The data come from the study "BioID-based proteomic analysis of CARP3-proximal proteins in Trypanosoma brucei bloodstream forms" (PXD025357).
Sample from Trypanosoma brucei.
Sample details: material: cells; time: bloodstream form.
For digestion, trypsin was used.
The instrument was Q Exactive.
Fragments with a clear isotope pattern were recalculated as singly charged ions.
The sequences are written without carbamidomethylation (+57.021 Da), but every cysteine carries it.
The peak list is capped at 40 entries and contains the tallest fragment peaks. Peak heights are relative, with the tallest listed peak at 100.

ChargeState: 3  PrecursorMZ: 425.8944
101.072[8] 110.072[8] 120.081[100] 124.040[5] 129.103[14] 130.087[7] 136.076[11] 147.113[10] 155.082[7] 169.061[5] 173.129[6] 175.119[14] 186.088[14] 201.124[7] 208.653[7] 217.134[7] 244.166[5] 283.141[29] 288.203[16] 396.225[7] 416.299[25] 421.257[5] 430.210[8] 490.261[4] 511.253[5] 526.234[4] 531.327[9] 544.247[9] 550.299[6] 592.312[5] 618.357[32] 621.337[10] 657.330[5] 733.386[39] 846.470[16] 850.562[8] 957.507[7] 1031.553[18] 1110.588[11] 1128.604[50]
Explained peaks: 101.072 imm. Q, 120.081 imm. F, 129.103 y1-H2O, 130.087 y1-NH3, 147.113 y1, 155.082 int PG, 186.088 int GQ, 208.653 y3++, 217.134 a2, 283.141 int PGQ, 396.225 int PGQL, 416.299 y3, 430.210 b4, 511.253 int PGQLN(+0.98), 531.327 y4, 618.357 y5, 733.386 y6, 846.470 y7, 957.507 y8-NH3, 1031.553 y9, 1110.588 y10-H2O, 1128.604 y10
Hits: {"FPGQLN(+0.98)SDLRK": "99%"}
Modifications: deamidation on N6
Molecular formula: C56H90N16O18
Calculated monoisotopic mass: 1274.6619 Da
Precursor error: -0.4 ppm
Cleavages seen: 8 of 10
Taxon: Trypanosoma brucei
Measured neutral mass: 1274.661 Da